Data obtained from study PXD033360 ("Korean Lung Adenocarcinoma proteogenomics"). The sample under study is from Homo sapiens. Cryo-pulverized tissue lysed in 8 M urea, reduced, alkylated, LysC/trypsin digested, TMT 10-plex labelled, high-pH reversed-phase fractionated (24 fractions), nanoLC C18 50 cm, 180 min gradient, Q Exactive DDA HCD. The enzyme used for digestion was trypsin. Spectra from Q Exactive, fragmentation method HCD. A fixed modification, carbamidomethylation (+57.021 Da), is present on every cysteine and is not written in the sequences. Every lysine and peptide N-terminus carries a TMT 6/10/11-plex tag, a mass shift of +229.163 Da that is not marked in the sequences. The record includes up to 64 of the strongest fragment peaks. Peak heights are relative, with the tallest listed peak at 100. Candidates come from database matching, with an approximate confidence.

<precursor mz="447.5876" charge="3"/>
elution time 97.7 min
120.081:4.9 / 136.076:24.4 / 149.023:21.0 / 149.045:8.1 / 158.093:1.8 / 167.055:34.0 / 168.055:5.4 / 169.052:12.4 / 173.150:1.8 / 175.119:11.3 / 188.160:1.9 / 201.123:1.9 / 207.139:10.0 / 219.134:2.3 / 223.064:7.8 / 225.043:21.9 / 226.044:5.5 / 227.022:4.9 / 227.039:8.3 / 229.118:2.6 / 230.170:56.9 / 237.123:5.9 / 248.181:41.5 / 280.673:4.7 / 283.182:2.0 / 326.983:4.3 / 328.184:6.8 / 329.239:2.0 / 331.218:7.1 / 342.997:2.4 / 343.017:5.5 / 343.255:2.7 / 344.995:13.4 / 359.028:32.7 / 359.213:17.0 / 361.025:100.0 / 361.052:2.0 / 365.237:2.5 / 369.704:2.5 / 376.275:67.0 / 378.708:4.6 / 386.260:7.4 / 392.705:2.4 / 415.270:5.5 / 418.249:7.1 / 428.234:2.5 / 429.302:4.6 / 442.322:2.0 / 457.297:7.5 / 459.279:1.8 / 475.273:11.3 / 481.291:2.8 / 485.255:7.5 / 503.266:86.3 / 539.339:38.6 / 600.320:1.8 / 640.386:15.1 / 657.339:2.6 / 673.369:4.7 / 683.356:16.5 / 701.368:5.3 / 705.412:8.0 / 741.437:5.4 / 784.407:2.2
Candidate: ESGPTTYK
Estimated confidence: confident, 99%
Runners-up: none close
Calculated mass: 1339.7389 Da
Precursor error: +1.5 ppm
Cleavages seen: 6 of 7
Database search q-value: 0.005
Order not fixed by the main ion series: S2-G3
Labelled peaks: 376.275 is y1; 539.339 is y2; 640.386 is y3; 741.437 is y4; 328.184 is y7³⁺; 359.213 is b1; 503.266 is b3; 600.320 is b4; 701.368 is b5; 428.234 is b2-H2O; 485.255 is b3-H2O; 683.356 is b5-H2O; 784.407 is b6-H2O; 331.218 is a1; 418.249 is a2; 475.273 is a3; 673.369 is a5; 136.076 is imm Y; 230.170 is tag ion